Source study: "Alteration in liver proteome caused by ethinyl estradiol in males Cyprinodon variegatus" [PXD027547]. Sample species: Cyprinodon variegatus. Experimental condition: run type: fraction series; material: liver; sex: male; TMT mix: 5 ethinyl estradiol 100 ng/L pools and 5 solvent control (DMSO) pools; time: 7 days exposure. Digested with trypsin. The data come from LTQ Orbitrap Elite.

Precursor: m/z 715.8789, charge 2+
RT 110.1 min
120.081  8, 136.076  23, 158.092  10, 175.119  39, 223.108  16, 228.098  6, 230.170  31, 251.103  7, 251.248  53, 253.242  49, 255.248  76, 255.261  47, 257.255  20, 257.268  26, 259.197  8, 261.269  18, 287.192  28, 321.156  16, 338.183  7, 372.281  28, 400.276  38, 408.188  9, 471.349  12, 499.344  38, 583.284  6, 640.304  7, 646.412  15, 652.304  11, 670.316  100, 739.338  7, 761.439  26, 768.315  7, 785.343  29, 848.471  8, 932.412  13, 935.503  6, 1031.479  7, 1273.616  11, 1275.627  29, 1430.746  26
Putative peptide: (+229.16)-GLVFN(+0.98)SSASYR
Estimated confidence: confident, 99%
Next best: none close
Mods: a TMT 6/10/11-plex tag on the N-terminus and deamidation on N5
Precursor mass error: +2.0 ppm
Backbone bonds with an ion: 9 of 10
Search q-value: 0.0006
From protein: BAAT/Acyl-CoA thioester hydrolase C-terminal domain-containing protein (A0A3Q2E0I6)
Observed mass: 1429.743 Da
Fragment matches:
120.081  8 [immonium F], 136.076  23 [immonium Y], 158.092  10 [y1-NH3], 175.119  39 [y1], 223.108  16 [internal SY-CO], 228.098  6 [n/a], 230.170  31 [whole tag], 251.103  7 [internal SY], 251.248  53 [n/a], 253.242  49 [n/a], 255.248  76 [n/a], 255.261  47 [n/a], 257.255  20 [n/a], 257.268  26 [n/a], 259.197  8 [a1], 261.269  18 [n/a], 287.192  28 [b1], 321.156  16 [y2-NH3], 338.183  7 [y2], 372.281  28 [a2], 400.276  38 [b2], 408.188  9 [y3-NH3], 471.349  12 [a3], 499.344  38 [b3], 583.284  6 [y5], 640.304  7 [n/a], 646.412  15 [b4], 652.304  11 [y6-H2O], 670.316  100 [y6], 739.338  7 [n/a], 761.439  26 [b5], 768.315  7 [y7-NH3], 785.343  29 [y7], 848.471  8 [b6], 932.412  13 [y8], 935.503  6 [b7], 1031.479  7 [y9], 1273.616  11 [n/a], 1275.627  29 [n/a], 1430.746  26 [precursor]